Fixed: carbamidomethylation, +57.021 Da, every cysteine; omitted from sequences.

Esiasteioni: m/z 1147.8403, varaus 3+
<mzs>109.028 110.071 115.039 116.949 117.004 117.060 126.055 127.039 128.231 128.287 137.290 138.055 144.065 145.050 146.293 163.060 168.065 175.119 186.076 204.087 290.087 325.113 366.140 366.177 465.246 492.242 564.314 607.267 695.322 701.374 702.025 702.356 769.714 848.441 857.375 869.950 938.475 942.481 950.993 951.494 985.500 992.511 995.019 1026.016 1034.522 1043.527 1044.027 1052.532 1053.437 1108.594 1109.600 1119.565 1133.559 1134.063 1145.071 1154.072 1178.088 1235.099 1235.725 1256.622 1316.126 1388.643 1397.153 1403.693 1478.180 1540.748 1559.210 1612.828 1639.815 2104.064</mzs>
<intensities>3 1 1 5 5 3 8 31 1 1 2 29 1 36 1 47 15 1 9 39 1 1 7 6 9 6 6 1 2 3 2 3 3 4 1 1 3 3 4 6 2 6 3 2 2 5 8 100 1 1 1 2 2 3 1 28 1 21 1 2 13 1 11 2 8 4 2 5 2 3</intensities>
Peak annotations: 175.119 is y1 +R | 366.177 is b3 +DIH | 465.246 is b4 +V | 564.314 is b5 +V | 701.374 is b6 +H | 848.441 is b7 +F | 985.500 is b8 +H | 1612.828 is b14 | 138.055 is HexNAc fragment oxonium | 144.065 is HexNAc fragment oxonium | 168.065 is HexNAc-2H2O oxonium | 186.076 is HexNAc-H2O oxonium | 204.087 is HexNAc oxonium | 366.140 is HexHexNAc oxonium | 702.025 is Y1^3 | 769.714 is Y2^3 | 950.993 is Y0^2 | 1052.532 is Y1^2 | 1154.072 is Y2^2 | 1235.099 is Y3^2 | 1316.126 is Y4^2 | 1397.153 is Y5^2 | 2104.064 is Y1 | 110.071 is imm(H) | 702.356 is Y1^3 13C | 951.494 is Y0^2 13C
Assignment: DIHVVHFHGQTLLDN[Glycan:HexNAc2Hex7]R (prob. 0.90)
Modified residues: an N-glycan of composition HexNAc2Hex7 on N15
Monoisotopic mass: 3440.4989 Da
Cleavages seen: 8 of 15
From protein: Coagulation factor V (F5, O88783)
Order not fixed by the main ion series: D1-H3, G9-D14

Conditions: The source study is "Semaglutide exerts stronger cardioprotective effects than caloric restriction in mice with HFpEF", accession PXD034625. Derived from Mus musculus. Experimental condition: material: blood plasma. Protein cleavage by trypsin. Fragmentation mode: HCD.